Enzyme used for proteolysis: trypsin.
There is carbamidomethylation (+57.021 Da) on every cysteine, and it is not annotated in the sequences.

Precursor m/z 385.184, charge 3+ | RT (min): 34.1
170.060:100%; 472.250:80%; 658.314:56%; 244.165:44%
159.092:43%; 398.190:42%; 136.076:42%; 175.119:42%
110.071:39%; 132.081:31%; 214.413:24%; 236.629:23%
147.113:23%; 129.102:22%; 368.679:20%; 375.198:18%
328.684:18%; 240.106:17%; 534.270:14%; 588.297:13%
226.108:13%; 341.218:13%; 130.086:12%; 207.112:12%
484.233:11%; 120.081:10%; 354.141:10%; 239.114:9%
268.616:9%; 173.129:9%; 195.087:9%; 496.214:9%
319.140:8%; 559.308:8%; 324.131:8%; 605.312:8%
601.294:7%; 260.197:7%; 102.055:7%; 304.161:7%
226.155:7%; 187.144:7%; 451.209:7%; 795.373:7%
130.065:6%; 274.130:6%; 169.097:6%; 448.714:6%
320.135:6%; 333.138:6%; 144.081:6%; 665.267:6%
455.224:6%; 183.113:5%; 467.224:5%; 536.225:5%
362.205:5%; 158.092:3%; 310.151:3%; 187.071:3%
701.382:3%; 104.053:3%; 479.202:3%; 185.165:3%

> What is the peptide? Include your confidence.
WATHGEPAER, 0.99

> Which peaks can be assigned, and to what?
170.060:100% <?>; 472.250:80% <y4>; 658.314:56% <y6>; 244.165:44% <?>
159.092:43% <immonium W>; 398.190:42% <y7^2+>; 136.076:42% <?>; 175.119:42% <y1>
110.071:39% <immonium H>; 132.081:31% <?>; 214.413:24% <?>; 236.629:23% <y4^2+>
147.113:23% <?>; 129.102:22% <?>; 368.679:20% <?>; 375.198:18% <y3>
328.684:18% <?>; 240.106:17% <?>; 534.270:14% <?>; 588.297:13% <?>
226.108:13% <?>; 341.218:13% <?>; 130.086:12% <?>; 207.112:12% <?>
484.233:11% <y9^2+>; 120.081:10% <?>; 354.141:10% <?>; 239.114:9% <?>
268.616:9% <?>; 173.129:9% <?>; 195.087:9% <?>; 496.214:9% <?>
319.140:8% <?>; 559.308:8% <?>; 324.131:8% <int HGE>; 605.312:8% <?>
601.294:7% <y5>; 260.197:7% <?>; 102.055:7% <immonium E>; 304.161:7% <y2>
226.155:7% <?>; 187.144:7% <?>; 451.209:7% <?>; 795.373:7% <y7>
130.065:6% <?>; 274.130:6% <?>; 169.097:6% <?>; 448.714:6% <y8^2+>
320.135:6% <?>; 333.138:6% <?>; 144.081:6% <?>; 665.267:6% <?>
455.224:6% <y4-NH3>; 183.113:5% <?>; 467.224:5% <?>; 536.225:5% <?>
362.205:5% <?>; 158.092:3% <y1-NH3>; 310.151:3% <int ATH>; 187.071:3% <?>
701.382:3% <?>; 104.053:3% <?>; 479.202:3% <?>; 185.165:3% <?>

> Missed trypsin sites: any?
Zero missed sites.

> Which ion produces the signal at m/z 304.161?
Ion y2 is the peak at m/z 304.161: the last 2 residues (ER), charge 1+.

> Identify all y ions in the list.
y1, y2, y3, y4, y5, y6, y7, y8 and y9.